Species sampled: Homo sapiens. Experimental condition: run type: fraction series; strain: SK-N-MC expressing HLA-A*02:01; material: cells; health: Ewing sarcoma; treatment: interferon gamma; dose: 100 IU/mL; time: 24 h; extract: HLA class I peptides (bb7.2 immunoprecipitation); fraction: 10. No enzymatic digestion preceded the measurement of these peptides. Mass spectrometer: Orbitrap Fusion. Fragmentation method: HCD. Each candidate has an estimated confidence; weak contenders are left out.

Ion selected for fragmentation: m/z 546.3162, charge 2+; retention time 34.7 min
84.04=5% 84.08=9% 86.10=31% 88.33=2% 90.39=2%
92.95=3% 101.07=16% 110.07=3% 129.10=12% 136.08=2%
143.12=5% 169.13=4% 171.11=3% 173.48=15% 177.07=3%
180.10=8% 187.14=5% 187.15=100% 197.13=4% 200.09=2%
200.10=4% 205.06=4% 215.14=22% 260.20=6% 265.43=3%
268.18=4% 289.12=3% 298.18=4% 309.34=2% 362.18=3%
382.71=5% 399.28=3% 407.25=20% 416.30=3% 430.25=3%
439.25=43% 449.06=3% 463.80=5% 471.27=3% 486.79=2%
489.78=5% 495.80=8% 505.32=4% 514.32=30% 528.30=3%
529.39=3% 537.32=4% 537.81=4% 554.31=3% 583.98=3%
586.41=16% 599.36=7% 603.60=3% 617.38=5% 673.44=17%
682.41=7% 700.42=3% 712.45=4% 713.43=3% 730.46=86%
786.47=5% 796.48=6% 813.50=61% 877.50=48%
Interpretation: TLM[Oxidation]GSGLRKL [0.99]
Calculated mass: 1090.6169 Da | Backbone bonds with an ion: 8 of 9 | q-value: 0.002 | Taxon: Homo sapiens
Ion assignments: 84.08 K-NH3 immonium; 86.10 L/I immonium; 143.12 int GL-CO; 171.11 int GL; 177.07 int M[Oxidation]G-CO; 187.15 a2; 197.13 b2-H2O; 205.06 int M[Oxidation]G; 215.14 b2; 260.20 y2; 298.18 b3-CH4SO; 362.18 b3; 399.28 y3-NH3; 407.25 y8-CH4SO++; 416.30 y3; 430.25 y8-H2O++; 439.25 y8++; 463.80 y9-CH4SO++; 486.79 y9-H2O++; 495.80 y9++; 514.32 precursor-CH4SO++; 529.39 y4; 537.32 precursor-H2O++; 537.81 precursor-H2O++ isotope; 586.41 y5; 673.44 y6; 712.45 y7-H2O; 713.43 y7-NH3; 730.46 y7; 813.50 y8-CH4SO; 877.50 y8